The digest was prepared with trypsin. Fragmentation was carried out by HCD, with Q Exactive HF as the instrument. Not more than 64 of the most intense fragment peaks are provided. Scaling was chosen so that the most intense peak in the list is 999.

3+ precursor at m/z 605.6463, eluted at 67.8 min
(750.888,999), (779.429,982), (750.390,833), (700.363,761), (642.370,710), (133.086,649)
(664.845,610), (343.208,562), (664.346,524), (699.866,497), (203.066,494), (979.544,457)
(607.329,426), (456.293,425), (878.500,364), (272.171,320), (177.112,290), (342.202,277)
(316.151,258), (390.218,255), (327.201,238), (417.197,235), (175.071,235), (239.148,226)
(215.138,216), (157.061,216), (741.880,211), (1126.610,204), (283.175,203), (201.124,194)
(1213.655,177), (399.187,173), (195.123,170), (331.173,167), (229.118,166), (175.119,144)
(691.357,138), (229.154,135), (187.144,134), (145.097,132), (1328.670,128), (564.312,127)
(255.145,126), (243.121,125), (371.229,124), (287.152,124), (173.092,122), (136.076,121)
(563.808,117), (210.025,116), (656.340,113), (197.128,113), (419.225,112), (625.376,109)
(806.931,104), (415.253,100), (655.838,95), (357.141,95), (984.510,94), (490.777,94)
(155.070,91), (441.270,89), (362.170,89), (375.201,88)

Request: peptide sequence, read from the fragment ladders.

For precursor m/z 605.6463 and charge 3+: neutral mass 1813.917 Da.

From the C-terminus, the y series, with water plus one proton (19.018) as its origin:
y1 175.119: +156.101 = R
y2 272.171: +97.052 = P
y3 343.208: +71.037 = A
y4 456.293: +113.085 = L/I
y5 642.370: +186.077 = W
y6 779.429: +137.059 = H
y7 878.500: +99.071 = V
y8 979.544: +101.044 = T
y9 1126.610: +147.066 = F
y10 1213.655: +87.045 = S
MH+ exceeds the last y ion by 601.27, corresponding to an open gap

b-ion series, N-terminus onward, starting at 1.007 (a proton):
b2 203.066: +202.059 = a gap, perhaps A + M, or D + S
b3 316.151: +113.085 = L/I
b4 417.197: +101.046 = T

The complement of y 1213.655 lies 185.08 from b 417.197: a gap, perhaps A + N, or G + Q

So far the sequence reads [gap 202.059]LT[gap 185.08]SFTVHWLAPR, with masses in place of the unread parts. Mass does not tell L from I, so L stands for either.

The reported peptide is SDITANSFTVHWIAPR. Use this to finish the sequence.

SD weighs 202.059, for the gap of 202.059.
AN weighs 185.080, for the gap of 185.08.
Calculated mass 1813.911 Da; observed 1813.917 Da.

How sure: confident, 99%
Labelled peaks:
175.119	y1
272.171	y2
343.208	y3
456.293	y4
642.370	y5
779.429	y6
390.218	y6^2
878.500	y7
979.544	y8
1126.610	y9
563.808	y9^2
1213.655	y10
607.329	y10^2
664.346	y11^2
699.866	y12^2
750.390	y13^2
806.931	y14^2
203.066	b2
316.151	b3
417.197	b4
255.145	y2-NH3
655.838	y11-NH3^2
691.357	y12-NH3^2
741.880	y13-NH3^2
399.187	b4-H2O
175.071	a2
145.097	TA-CO internal
173.092	TA internal
187.144	IT-CO internal
197.128	IT-H2O internal
201.124	TV internal
215.138	IT internal
229.118	DI internal
564.312	y9^2 isotope
656.340	y11-NH3^2 isotope
664.845	y11^2 isotope
700.363	y12^2 isotope
750.888	y13^2 isotope